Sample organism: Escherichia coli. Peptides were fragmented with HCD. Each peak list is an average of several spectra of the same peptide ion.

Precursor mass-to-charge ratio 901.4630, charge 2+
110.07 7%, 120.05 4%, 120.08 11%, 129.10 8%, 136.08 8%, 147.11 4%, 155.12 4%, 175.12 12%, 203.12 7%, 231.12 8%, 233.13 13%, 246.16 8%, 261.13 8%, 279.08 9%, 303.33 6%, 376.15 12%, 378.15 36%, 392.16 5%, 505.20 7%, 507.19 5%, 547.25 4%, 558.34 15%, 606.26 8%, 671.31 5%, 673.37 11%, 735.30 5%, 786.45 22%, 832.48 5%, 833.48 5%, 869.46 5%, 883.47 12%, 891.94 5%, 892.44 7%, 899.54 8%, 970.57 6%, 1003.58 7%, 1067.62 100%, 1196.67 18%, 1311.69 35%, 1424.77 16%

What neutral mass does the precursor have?
By the relation M = (m/z − 1.00728) × 2, M is 1800.911 Da.

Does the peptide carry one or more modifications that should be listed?
Yes, namely oxidation on M3.

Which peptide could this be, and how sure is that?
VMM[Oxidation]IDEPAILDQAIAR
Confidence: 0.95
Not ruled out: none close

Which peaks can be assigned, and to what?
175.12 → y1
246.16 → y2
558.34 → y5
673.37 → y6
786.45 → y7
899.54 → y8
970.57 → y9
1067.62 → y10
1196.67 → y11
1311.69 → y12
1424.77 → y13
231.12 → b2
378.15 → b3
606.26 → b5
735.30 → b6
671.31 → b6-CH4SO
203.12 → a2
869.46 → precursor-CH4SO^2
233.13 → internal M[Oxidation]I-CO
261.13 → internal M[Oxidation]I
279.08 → internal MM[Oxidation]
376.15 → internal M[Oxidation]ID
392.16 → internal MM[Oxidation]I
505.20 → internal M[Oxidation]IDE
507.19 → internal MM[Oxidation]ID

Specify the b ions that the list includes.
b2, b3, b5 and b6.

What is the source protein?
Sugar phosphatase YidA (yidA, P0A8Y5), residues 154 to 169.